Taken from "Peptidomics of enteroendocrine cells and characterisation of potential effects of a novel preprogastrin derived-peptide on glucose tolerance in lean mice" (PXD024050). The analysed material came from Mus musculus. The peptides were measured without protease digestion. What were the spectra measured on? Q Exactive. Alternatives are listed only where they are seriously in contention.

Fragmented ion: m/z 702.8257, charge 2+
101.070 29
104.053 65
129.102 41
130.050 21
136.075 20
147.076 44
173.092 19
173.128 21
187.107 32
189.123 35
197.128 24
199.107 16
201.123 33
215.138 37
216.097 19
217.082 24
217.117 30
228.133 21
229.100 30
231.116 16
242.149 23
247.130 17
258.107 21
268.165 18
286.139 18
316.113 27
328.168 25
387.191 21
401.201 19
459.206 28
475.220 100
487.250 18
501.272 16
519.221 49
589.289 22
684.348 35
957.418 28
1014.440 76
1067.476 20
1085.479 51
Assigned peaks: 189.123 [y2], 242.149 [b3], 957.418 [b11], 1014.440 [b12], 1085.479 [b13], 1067.476 [b13-18], 216.097 [internal-GSA], 228.133 [internal-AVG], 258.107 [internal-AGE], 101.070 [immonium Q], 104.053 [immonium M]
Potential peptides:
- AAVGGSAGEQEGAMVA | 90%
Modifications: none
Calculated monoisotopic mass: 1403.6351 Da
Protein match: Heterogeneous nuclear ribonucleoprotein D0 (Hnrnpd, Q60668)
Residues: 17-32
Taxon: Mus musculus
Order not fixed by the main ion series: A1-V3, G4-E11, V15-A16